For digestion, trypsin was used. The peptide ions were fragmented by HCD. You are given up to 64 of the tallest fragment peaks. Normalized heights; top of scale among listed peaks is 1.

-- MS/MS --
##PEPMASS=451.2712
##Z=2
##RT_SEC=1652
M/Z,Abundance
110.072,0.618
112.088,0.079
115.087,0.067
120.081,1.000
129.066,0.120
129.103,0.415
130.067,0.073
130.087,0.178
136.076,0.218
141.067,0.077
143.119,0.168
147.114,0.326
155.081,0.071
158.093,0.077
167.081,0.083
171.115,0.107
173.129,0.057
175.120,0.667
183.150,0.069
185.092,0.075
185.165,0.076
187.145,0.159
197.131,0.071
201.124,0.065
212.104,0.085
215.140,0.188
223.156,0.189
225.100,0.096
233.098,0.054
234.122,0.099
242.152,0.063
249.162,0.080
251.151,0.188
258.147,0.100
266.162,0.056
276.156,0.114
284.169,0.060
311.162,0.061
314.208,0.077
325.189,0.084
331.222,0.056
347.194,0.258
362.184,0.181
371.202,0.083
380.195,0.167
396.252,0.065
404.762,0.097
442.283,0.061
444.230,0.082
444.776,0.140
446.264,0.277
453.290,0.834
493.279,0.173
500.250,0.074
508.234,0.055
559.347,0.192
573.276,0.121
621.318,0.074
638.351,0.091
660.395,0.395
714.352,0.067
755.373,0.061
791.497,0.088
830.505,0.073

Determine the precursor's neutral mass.
900.528 Da, i.e. (m/z − 1.00728) × 2.

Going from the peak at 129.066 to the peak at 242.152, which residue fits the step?
Between the peaks lies a gap of 113.086, matching leucine or isoleucine (L/I), for which the residue mass is 113.084.

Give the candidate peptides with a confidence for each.
#1 AGLTIVAEK - near certain

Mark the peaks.
129.103 [y1-H2O], 660.395 [y6], 147.114 [y1], 446.264 [y4], 347.194 [y3], 559.347 [y5], 130.087 [y1-NH3], 129.066 [b2], 276.156 [y2], 258.147 [y2-H2O], 325.189 [b4-H2O], 314.208 [int. TIV], 830.505 [y8], 242.152 [b3]